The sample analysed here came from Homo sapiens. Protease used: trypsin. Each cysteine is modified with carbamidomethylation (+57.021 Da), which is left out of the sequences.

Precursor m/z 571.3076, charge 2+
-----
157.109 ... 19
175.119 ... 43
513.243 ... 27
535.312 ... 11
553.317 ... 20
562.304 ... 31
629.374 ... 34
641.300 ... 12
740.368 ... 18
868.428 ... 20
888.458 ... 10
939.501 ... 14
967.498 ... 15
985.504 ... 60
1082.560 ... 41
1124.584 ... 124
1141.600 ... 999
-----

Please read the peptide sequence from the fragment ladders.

For the precursor at m/z 571.3076 in charge state 2+, the neutral mass is 1140.601 Da.

y series, C-terminal residue first, counted from water plus a proton (19.018):
y1 175.119: +156.101 = R
y(n) 629.374: +454.255 = an unresolved gap
y(n) 888.458: +259.084 = a gap that may be C(+57.02) + V, or M + Q (this step gives no order)
y(n) 985.504: +97.046 = P
Remaining mass between the last y ion and MH+: 156.10 = R

b series | from N-terminus | start H+ (1.007):
b(n) 513.243: +512.236 = an unresolved gap
b(n) 641.300: +128.057 = Q
b(n) 740.368: +99.068 = V
b(n) 868.428: +128.060 = Q
b(n) 967.498: +99.070 = V
Last b ion to whole peptide (MH+, less water): 156.10 = R

So far the sequence reads RP[259.084]QVQVR, with masses in place of the unread parts.

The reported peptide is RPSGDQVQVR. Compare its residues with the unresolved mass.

- SGD: calculated 259.080, observed 259.084
The whole peptide comes to 1140.600 Da, against 1140.601 measured.

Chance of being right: 0.99
Labelled peaks: [(157.109, "y1-H2O"), (175.119, "y1"), (513.243, "b5"), (562.304, "prec-H2O^2"), (629.374, "y5"), (641.300, "b6"), (740.368, "b7"), (868.428, "b8"), (888.458, "y8"), (939.501, "a9"), (967.498, "b9"), (985.504, "y9"), (1141.600, "prec")]